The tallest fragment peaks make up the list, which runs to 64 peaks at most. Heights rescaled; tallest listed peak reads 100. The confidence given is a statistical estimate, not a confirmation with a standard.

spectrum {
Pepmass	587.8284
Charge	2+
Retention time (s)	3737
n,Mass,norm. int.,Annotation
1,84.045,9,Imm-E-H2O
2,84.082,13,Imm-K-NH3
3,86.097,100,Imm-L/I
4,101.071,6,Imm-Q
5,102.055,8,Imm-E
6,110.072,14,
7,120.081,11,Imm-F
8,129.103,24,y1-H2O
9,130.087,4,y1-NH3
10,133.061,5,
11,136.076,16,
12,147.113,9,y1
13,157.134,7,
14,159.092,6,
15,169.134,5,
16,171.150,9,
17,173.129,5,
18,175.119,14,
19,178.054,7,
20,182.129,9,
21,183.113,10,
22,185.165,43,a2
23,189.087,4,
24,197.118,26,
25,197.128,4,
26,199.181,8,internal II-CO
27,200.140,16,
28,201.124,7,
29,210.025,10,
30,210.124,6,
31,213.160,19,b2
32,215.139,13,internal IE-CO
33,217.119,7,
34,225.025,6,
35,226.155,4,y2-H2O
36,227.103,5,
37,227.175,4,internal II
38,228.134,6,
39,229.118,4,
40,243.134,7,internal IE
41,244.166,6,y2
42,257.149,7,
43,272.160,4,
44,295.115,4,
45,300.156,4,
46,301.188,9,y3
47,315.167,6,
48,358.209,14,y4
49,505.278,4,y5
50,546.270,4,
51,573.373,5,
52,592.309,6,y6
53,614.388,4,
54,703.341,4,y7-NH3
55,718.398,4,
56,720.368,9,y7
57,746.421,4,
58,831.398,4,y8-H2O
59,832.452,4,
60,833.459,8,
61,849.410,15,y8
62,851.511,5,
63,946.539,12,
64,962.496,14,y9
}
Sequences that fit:
  VIIEQSFGGPK: 99%
Elemental formula: C54H87N13O16
Monoisotopic mass: 1173.6394 Da
Precursor error: +2.4 ppm
Matched intensity: 56%
Cleavages seen: 9 of 10
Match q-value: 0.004
Precursor neutral mass: 1173.642 Da
Residues the ladder does not order: V1-I2

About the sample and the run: The proteins underwent trypsin digestion. Acquired on Q Exactive with HCD.